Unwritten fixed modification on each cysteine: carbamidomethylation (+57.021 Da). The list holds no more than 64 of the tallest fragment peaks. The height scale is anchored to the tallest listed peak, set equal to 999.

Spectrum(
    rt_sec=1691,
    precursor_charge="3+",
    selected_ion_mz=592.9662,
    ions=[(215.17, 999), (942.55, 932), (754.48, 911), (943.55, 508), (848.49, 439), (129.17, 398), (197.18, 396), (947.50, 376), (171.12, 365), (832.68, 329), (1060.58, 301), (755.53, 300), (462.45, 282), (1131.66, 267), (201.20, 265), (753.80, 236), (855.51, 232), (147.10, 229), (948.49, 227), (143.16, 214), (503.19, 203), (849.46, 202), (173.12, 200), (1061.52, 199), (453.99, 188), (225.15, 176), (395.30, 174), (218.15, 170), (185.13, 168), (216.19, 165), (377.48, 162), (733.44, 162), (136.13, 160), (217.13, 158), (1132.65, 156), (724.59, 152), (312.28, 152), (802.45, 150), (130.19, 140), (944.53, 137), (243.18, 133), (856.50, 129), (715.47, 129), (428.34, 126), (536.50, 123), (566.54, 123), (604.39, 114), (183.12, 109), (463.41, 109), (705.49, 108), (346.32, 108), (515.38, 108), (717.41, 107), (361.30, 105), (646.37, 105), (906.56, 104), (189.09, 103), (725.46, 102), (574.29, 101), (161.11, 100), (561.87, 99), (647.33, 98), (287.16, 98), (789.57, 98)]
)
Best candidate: LSETSQALVDEEEKAK, high
Elemental formula: C74H125N19O31; Theoretical neutral mass: 1775.8789 Da; Precursor mass error: -1.2 ppm; Bond coverage: 12 of 15; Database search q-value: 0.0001; Protein: Uncharacterized protein (A0A913XA20); Position in protein: 1004-1019; Taxon: Exaiptasia diaphana; Precursor neutral mass: 1775.877 Da
Explained peaks: y1 147.10; y2 218.15; y3 346.32; y5 604.39; y6 733.44; y7 848.49; y8 947.50; y9 1060.58; y10 1131.66; y10 2+ 566.54; y13 2+ 724.59; y15 2+ 832.68; b2 201.20; b6 646.37; b7 717.41; y1-H2O 129.17; b2-H2O 183.12; b3-H2O 312.28; a2 173.12; y13-H2O 2+ or y6-H2O 715.47; y7 M+1 849.46; y8 M+1 948.49; y9 M+1 1061.52; y10 M+1 1132.65

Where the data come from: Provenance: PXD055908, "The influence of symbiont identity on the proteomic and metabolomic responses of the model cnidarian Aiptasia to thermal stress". The sample was taken from Exaiptasia diaphana. The sample: material: host tissue fraction (symbionts removed). Proteolysis: trypsin. The spectra come from Orbitrap Fusion Lumos, and fragmentation was by HCD. Fragment masses are of low resolution, good to about 0.5 m/z.